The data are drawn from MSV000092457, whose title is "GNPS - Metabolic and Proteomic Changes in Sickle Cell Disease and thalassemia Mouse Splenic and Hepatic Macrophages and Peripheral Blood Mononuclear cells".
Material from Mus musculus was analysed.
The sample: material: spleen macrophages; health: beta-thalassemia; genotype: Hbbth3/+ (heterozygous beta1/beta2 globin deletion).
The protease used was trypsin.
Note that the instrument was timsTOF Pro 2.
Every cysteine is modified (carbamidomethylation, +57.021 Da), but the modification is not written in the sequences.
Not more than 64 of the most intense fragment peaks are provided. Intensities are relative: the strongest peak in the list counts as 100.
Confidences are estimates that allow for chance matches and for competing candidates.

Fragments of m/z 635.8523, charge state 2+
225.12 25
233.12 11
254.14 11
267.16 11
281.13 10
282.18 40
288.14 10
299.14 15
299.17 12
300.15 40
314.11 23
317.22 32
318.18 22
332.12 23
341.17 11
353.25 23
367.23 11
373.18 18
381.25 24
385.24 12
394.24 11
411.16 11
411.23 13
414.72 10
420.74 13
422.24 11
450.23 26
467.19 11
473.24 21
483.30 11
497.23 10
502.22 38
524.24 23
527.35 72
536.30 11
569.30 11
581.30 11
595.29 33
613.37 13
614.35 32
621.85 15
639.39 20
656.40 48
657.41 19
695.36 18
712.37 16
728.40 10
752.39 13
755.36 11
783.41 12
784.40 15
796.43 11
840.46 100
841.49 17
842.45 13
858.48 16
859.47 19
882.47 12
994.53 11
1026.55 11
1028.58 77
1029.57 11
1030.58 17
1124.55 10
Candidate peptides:
  ELGIW(+15.99)EPLAVK, 90%
Elemental formula: C60H95N13O17
Monoisotopic mass: 1269.6969 Da
Explained intensity: 42%
Bonds covered: 6 of 10
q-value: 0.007
Source protein: T-complex protein 1 subunit gamma (Cct3, P80318)
Protein positions: 492-502
Protein's organism: Mus musculus
Residues whose order the peaks leave open: E1-L2, P7-L8, A9-K11
Marked peaks:
- b2-H2O+, 225.12
- int(PLA), 282.18
- b3+, 300.15
- y3+, 317.22
- int(GIW(+15.99)), 373.18
- int(PLAV), 381.25
- y7-H2O++, 420.74
- int(GIW(+15.99)E), 502.22
- y5+, 527.35
- y6+, 656.40
- y7-H2O+, 840.46
- y7+, 858.48
- y9+, 1028.58